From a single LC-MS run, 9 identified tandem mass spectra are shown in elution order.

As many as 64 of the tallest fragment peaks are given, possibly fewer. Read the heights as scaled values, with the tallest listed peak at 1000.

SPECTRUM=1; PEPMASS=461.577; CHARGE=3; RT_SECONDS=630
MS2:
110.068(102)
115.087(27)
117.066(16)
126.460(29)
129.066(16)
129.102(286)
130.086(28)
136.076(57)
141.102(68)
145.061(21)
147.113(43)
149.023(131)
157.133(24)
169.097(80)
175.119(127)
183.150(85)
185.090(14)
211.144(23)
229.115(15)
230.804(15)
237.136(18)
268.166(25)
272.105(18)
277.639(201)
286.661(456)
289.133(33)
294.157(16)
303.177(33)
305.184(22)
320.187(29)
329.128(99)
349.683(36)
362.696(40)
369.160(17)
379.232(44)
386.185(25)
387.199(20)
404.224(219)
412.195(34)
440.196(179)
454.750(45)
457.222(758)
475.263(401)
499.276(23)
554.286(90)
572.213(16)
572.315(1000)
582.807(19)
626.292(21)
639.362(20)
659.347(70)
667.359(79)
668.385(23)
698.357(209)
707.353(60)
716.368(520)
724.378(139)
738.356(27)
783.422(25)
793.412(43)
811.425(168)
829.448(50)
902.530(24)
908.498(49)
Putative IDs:
1) KC[+57.0215]PAPLGSPATQR [confident, 99%]
Mods: carbamidomethylation on C2; Matched intensity: 81%; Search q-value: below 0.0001; Taxon: Sordaria macrospora; Residues the ladder does not order: K1-C2
Fragment assignments: 175.119 -> y1, 303.177 -> y2, 404.224 -> y3, 475.263 -> y4, 572.315 -> y5, 286.661 -> y5^2, 659.347 -> y6, 716.368 -> y7, 829.448 -> y8, 499.276 -> y10^2, 289.133 -> b2, 386.185 -> b3, 457.222 -> b4, 229.115 -> b4^2, 277.639 -> b5^2, 667.359 -> b6, 724.378 -> b7, 362.696 -> b7^2, 387.199 -> y3-17, 698.357 -> y7-18, 349.683 -> y7-18^2, 908.498 -> y9-18, 454.750 -> y9-18^2, 272.105 -> b2-17, 369.160 -> b3-17, 440.196 -> b4-17, 707.353 -> b7-17, 793.412 -> b8-18, 639.362 -> a6, 117.066 -> int. GS-28, 141.102 -> int. PA-28, 145.061 -> int. GS, 169.097 -> int. PA, 183.150 -> int. PL-28, 185.090 -> int. SP, 211.144 -> int. PL, 268.166 -> int. PLG, 329.128 -> int. C[+57.0215]PA, 379.232 -> int. PAPL

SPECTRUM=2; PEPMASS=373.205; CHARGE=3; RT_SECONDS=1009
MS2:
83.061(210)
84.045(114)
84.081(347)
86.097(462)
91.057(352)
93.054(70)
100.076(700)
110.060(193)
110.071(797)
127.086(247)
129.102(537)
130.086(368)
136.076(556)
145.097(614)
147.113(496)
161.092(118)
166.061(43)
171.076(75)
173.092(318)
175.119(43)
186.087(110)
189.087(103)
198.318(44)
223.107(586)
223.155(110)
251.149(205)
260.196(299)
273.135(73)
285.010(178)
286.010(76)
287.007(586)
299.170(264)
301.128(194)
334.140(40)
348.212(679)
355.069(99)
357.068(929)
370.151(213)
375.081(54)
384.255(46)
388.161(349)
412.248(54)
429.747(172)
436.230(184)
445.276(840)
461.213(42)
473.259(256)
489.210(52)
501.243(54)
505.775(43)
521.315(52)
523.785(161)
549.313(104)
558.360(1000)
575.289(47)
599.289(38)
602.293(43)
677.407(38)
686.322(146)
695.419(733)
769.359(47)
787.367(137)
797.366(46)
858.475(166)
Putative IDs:
1) ATSYHLGQLK [confident, 99%]
Mods: none; Matched intensity: 67%; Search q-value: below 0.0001; Taxon: Sordaria macrospora; Residues the ladder does not order: G7-Q8
Fragment assignments: 147.113 -> y1, 260.196 -> y2, 445.276 -> y4, 558.360 -> y5, 695.419 -> y6, 348.212 -> y6^2, 858.475 -> y7, 429.747 -> y7^2, 473.259 -> y8^2, 523.785 -> y9^2, 173.092 -> b2, 129.102 -> y1-18, 130.086 -> y1-17, 145.097 -> a2, 161.092 -> int. TS-28, 171.076 -> int. TS-18, 186.087 -> int. GQ, 189.087 -> int. TS, 223.155 -> int. HL-28, 251.149 -> int. HL, 273.135 -> int. YH-28, 299.170 -> int. LGQ, 301.128 -> int. YH, 370.151 -> int. SYH-18, 388.161 -> int. SYH, 436.230 -> int. HLGQ, 489.210 -> int. TSYH, 501.243 -> int. SYHL, 84.045 -> Imm-Q-17, 84.081 -> Imm-K-17, 86.097 -> Imm-L/I, 110.071 -> Imm-H, 136.076 -> Imm-Y

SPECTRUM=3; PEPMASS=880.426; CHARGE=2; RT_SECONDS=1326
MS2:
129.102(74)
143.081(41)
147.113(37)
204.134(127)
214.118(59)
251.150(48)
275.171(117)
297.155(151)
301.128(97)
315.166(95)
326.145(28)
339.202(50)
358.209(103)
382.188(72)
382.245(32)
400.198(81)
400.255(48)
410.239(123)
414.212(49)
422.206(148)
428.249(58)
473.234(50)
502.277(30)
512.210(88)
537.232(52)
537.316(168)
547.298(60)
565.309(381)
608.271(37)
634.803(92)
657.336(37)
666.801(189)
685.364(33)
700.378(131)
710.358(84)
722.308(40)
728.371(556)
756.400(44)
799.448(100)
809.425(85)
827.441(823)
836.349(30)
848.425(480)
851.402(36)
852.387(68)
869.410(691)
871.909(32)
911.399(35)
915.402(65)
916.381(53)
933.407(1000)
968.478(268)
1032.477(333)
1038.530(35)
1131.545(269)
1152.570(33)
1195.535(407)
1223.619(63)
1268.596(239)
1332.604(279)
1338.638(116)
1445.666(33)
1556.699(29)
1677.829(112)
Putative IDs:
1) AAATLHYVPNNADM[+15.9949]AGK [confident, 99%]
Mods: oxidation on M14; Matched intensity: 94%; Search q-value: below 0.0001; Taxon: Sordaria macrospora; Residues the ladder does not order: none
Fragment assignments: 147.113 -> y1, 204.134 -> y2, 275.171 -> y3, 422.206 -> y4, 537.232 -> y5, 608.271 -> y6, 722.308 -> y7, 836.349 -> y8, 933.407 -> y9, 1032.477 -> y10, 1195.535 -> y11, 1332.604 -> y12, 666.801 -> y12^2, 1445.666 -> y13, 143.081 -> b2, 214.118 -> b3, 315.166 -> b4, 428.249 -> b5, 565.309 -> b6, 728.371 -> b7, 827.441 -> b8, 1038.530 -> b10, 1152.570 -> b11, 1223.619 -> b12, 1338.638 -> b13, 1556.699 -> b15, 129.102 -> y1-18, 358.209 -> y4-64, 473.234 -> y5-64, 869.410 -> y9-64, 915.402 -> y9-18, 916.381 -> y9-17, 968.478 -> y10-64, 1131.545 -> y11-64, 1268.596 -> y12-64, 634.803 -> y12-64^2, 297.155 -> b4-18, 410.239 -> b5-18, 547.298 -> b6-18, 710.358 -> b7-18, 809.425 -> b8-18, 400.255 -> a5, 537.316 -> a6, 700.378 -> a7, 799.448 -> a8, 848.425 -> prec-64^2, 871.909 -> prec-17^2, 251.150 -> int. LH, 301.128 -> int. HY, 326.145 -> int. PNN, 400.198 -> int. HYV, 414.212 -> int. LHY, 512.210 -> int. PNNAD

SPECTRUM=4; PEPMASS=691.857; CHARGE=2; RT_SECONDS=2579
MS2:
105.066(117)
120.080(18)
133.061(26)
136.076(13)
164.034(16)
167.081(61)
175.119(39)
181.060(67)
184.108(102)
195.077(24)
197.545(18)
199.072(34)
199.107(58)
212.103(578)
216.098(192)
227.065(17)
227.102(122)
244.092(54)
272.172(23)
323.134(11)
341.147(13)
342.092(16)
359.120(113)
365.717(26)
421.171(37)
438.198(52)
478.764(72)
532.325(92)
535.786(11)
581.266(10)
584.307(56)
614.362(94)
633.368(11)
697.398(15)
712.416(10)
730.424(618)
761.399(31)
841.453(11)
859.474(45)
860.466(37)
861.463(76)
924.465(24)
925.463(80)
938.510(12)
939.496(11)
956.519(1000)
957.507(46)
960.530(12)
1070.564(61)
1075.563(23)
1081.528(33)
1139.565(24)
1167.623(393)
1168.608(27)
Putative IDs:
1) SQPNPEPTPFLR [confident, 99%]
Mods: none; Matched intensity: 76%; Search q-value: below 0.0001; Taxon: Sordaria macrospora; Residues the ladder does not order: S1-Q2, P9-L11
Fragment assignments: 175.119 -> y1, 532.325 -> y4, 633.368 -> y5, 730.424 -> y6, 365.717 -> y6^2, 859.474 -> y7, 956.519 -> y8, 478.764 -> y8^2, 1070.564 -> y9, 535.786 -> y9^2, 1167.623 -> y10, 584.307 -> y10^2, 216.098 -> b2, 712.416 -> y6-18, 841.453 -> y7-18, 938.510 -> y8-18, 939.496 -> y8-17, 199.072 -> b2-17, 184.108 -> int. PN-28, 199.107 -> int. PT, 212.103 -> int. PN, 227.102 -> int. PE, 323.134 -> int. NPE-18, 341.147 -> int. NPE, 438.198 -> int. PNPE, 120.080 -> Imm-F

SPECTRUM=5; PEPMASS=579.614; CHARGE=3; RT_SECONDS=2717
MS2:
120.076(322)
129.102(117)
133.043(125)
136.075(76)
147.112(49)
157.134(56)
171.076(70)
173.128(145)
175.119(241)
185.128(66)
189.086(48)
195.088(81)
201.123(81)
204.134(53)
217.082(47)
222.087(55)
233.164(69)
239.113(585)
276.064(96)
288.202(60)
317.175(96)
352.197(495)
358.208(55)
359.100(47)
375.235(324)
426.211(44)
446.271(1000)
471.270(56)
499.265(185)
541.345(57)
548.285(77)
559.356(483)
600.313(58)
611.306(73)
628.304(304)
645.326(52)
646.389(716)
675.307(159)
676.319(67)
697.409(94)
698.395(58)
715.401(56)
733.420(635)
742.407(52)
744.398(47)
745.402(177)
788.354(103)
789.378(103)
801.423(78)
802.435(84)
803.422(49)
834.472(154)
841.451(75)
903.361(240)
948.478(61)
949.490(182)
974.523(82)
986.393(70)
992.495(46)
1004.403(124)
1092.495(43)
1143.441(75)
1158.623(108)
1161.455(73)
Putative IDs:
1) THIFEC[+57.0215]DTSSLASIR [confident, 99%]
Mods: carbamidomethylation on C6; Matched intensity: 71%; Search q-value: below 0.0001; Taxon: Sordaria macrospora; Residues the ladder does not order: T1-H2
Fragment assignments: 175.119 -> y1, 288.202 -> y2, 375.235 -> y3, 446.271 -> y4, 559.356 -> y5, 646.389 -> y6, 733.420 -> y7, 834.472 -> y8, 949.490 -> y9, 239.113 -> b2, 352.197 -> b3, 499.265 -> b4, 628.304 -> b5, 903.361 -> b7, 1004.403 -> b8, 358.208 -> y3-17, 541.345 -> y5-18, 715.401 -> y7-18, 1092.495 -> y10-17, 986.393 -> b8-18, 471.270 -> a4, 600.313 -> a5, 157.134 -> int. LA-28, 171.076 -> int. TS-18, 173.128 -> int. SL-28, 185.128 -> int. LA, 189.086 -> int. TS, 201.123 -> int. SL, 217.082 -> int. DT, 276.064 -> int. C[+57.0215]D, 133.043 -> Imm-C(cam)

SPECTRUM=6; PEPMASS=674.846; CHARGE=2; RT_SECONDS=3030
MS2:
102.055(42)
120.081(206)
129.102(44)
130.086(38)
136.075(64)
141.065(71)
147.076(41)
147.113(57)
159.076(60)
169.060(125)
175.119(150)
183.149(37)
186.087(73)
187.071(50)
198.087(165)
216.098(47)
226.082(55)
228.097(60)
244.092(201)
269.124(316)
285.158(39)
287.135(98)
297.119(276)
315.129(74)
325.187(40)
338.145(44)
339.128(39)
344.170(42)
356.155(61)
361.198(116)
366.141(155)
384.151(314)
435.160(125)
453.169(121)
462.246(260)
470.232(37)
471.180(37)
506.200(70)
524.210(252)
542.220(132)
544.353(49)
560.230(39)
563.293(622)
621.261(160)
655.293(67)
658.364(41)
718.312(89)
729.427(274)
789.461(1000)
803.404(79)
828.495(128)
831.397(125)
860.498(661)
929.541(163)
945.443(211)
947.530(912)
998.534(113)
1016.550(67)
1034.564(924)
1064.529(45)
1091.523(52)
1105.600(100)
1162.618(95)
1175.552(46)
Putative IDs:
1) EGGASSAILTTWR [confident, 99%]
Mods: none; Matched intensity: 64%; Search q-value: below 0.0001; Residues the ladder does not order: E1-G2
Fragment assignments: 175.119 -> y1, 361.198 -> y2, 462.246 -> y3, 563.293 -> y4, 789.461 -> y6, 860.498 -> y7, 947.530 -> y8, 1034.564 -> y9, 1105.600 -> y10, 1162.618 -> y11, 187.071 -> b2, 244.092 -> b3, 315.129 -> b4, 560.230 -> b7, 344.170 -> y2-17, 658.364 -> y5-18, 1016.550 -> y9-18, 169.060 -> b2-18, 226.082 -> b3-18, 297.119 -> b4-18, 384.151 -> b5-18, 471.180 -> b6-18, 542.220 -> b7-18, 102.055 -> a1, 159.076 -> a2, 216.098 -> a3, 287.135 -> a4, 186.087 -> int. GGA

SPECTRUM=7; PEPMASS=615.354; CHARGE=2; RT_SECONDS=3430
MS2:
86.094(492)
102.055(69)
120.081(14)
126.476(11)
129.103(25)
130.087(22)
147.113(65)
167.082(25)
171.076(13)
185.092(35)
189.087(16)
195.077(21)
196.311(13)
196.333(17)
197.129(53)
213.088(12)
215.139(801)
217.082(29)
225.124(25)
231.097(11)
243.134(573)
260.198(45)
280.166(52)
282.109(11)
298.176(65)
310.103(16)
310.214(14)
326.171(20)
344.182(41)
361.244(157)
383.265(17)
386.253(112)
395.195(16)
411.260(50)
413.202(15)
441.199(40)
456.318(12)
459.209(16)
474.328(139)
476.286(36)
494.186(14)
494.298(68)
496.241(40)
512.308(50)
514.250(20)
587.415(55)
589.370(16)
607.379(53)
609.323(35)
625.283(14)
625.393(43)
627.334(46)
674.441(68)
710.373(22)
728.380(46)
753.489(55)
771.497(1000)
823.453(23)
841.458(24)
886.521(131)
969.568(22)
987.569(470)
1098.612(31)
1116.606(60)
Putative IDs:
1) LETDPSILTLK [confident, 99%]
Mods: none; Matched intensity: 89%; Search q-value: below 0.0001; Taxon: Sordaria macrospora; Residues the ladder does not order: none
Fragment assignments: 147.113 -> y1, 260.198 -> y2, 361.244 -> y3, 474.328 -> y4, 587.415 -> y5, 674.441 -> y6, 771.497 -> y7, 386.253 -> y7^2, 886.521 -> y8, 987.569 -> y9, 494.298 -> y9^2, 1116.606 -> y10, 243.134 -> b2, 344.182 -> b3, 459.209 -> b4, 129.103 -> y1-18, 130.087 -> y1-17, 456.318 -> y4-18, 753.489 -> y7-18, 969.568 -> y9-18, 1098.612 -> y10-18, 225.124 -> b2-18, 326.171 -> b3-18, 441.199 -> b4-18, 625.283 -> b6-18, 215.139 -> a2, 167.082 -> int. PS-18, 185.092 -> int. PS, 189.087 -> int. TD-28, 213.088 -> int. DP, 217.082 -> int. TD, 231.097 -> int. ET, 280.166 -> int. PSI-18, 298.176 -> int. PSI, 411.260 -> int. PSIL, 413.202 -> int. DPSI, 512.308 -> int. PSILT, 625.393 -> int. PSILTL, 86.094 -> Imm-L/I, 102.055 -> Imm-E

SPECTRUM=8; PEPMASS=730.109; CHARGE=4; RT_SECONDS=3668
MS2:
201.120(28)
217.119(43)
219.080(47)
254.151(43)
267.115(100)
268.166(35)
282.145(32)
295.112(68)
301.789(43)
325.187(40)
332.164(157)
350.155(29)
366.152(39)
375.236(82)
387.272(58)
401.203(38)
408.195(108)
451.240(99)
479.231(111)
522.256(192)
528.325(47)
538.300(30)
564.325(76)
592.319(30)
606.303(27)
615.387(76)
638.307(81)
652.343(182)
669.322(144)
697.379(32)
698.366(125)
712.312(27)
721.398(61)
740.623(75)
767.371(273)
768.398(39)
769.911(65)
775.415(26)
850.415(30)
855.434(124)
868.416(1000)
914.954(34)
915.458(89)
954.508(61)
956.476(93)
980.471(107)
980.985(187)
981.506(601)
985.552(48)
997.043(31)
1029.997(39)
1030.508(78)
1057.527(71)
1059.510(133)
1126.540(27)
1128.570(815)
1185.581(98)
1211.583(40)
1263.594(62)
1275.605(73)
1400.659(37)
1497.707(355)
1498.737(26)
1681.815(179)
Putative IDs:
1) EGLASNSSLVMFALPHHQASFSSETAAK [fairly confident, 90%]
Mods: none; Matched intensity: 14%; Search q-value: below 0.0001; Taxon: Sordaria macrospora; Residues the ladder does not order: E1-L9, A13-L14, Q18-S22, S23-K28
Fragment assignments: 606.303 -> y6, 1126.540 -> y11, 1263.594 -> y12, 1400.659 -> y13, 1497.707 -> y14, 1681.815 -> y16, 914.954 -> y17^2, 980.471 -> y18^2, 1029.997 -> y19^2, 201.120 -> y2-17, 282.145 -> b3-18, 1030.508 -> b20-18^2
Looks chimeric with: LAM[+15.9949]FLTDNYSIR (2+, m/z 730.36): 332.164 -> b3, 375.236 -> y3, 479.231 -> b4, 538.300 -> y4, 592.319 -> b5, 652.343 -> y5, 767.371 -> y6, 868.416 -> y7, 981.506 -> y8, 1128.570 -> y9, 1275.605 -> y10

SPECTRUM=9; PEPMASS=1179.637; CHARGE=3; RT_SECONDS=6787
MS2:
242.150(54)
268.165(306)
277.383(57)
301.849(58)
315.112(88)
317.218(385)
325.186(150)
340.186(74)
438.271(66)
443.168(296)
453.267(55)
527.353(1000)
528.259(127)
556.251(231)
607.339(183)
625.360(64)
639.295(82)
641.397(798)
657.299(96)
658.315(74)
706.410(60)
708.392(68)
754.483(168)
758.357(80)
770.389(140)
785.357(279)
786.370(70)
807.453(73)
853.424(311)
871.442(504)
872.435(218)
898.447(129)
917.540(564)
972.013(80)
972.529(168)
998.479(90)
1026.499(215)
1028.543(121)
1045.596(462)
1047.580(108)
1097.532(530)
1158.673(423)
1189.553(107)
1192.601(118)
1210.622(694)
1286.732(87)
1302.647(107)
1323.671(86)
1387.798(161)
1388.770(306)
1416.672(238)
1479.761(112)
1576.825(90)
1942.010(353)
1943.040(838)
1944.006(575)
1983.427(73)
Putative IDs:
1) VLLGEEETPEILATVPGC[+57.0215]QLTQLQYINPLLGK [fairly confident, 90%]
Mods: carbamidomethylation on C18; Matched intensity: 65%; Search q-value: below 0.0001; Taxon: Sordaria macrospora; Residues the ladder does not order: V1-E7, P9-E10, L12-V15, P16-L20, P28-L29, L30-K32
Fragment assignments: 317.218 -> y3, 527.353 -> y5, 641.397 -> y6, 754.483 -> y7, 917.540 -> y8, 1045.596 -> y9, 1158.673 -> y10, 1286.732 -> y11, 1387.798 -> y12, 1943.040 -> y17, 972.013 -> y17^2, 770.389 -> b7, 871.442 -> b8, 1097.532 -> b10, 1210.622 -> b11, 853.424 -> b8-18, 1192.601 -> b11-18, 1576.825 -> b15-18, 242.150 -> int. QL, 315.112 -> int. PGC[+57.0215], 325.186 -> int. INP, 340.186 -> int. PEI, 438.271 -> int. INPL, 443.168 -> int. PGC[+57.0215]Q, 453.267 -> int. PEIL, 556.251 -> int. PGC[+57.0215]QL, 657.299 -> int. PGC[+57.0215]QLT

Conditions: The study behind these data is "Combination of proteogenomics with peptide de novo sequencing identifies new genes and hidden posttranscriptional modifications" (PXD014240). The sample analysed here came from Sordaria macrospora. Sample details: strain: R19027 (wild type); genotype: wild type; genome: PRJNA391581; material: mycelium; time: 7 days; medium: BMM liquid medium; method: trypsin digestion, pH 8. Peptides were generated by digestion with trypsin.